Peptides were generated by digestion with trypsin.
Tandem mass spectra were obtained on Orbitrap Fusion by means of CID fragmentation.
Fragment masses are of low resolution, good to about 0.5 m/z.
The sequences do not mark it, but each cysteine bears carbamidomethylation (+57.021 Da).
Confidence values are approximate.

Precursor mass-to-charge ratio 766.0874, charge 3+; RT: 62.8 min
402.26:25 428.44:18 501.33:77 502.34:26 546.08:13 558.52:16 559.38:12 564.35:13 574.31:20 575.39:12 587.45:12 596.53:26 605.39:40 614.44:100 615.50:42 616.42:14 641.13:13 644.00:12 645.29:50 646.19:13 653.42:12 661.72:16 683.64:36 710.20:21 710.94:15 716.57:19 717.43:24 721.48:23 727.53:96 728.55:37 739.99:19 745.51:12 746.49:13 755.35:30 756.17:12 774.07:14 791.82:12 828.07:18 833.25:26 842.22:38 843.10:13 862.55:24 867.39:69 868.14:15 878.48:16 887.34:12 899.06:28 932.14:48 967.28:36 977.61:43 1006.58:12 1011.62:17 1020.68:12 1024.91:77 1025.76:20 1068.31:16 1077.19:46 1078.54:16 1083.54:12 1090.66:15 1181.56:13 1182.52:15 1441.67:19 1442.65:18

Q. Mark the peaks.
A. y4 at 402.26, y5 at 501.33, y6 at 614.44, y7 at 727.53, y8++ at 428.44, y13++ at 710.20, y14++ at 774.07, y16++ at 867.39, y18++ at 967.28, y18+++ at 645.29, y19++ at 1024.91, y19+++ at 683.64, b5 at 564.35, b8 at 878.48, b10 at 1078.54, b13 at 1441.67, b13++ at 721.48, b15++ at 842.22, y5 isotope at 502.34, y6 isotope at 615.50, y7 isotope at 728.55, b13 isotope at 1442.65

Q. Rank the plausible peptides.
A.
#1 FTDAEGEKSLTFDKLIVAVGR: 99%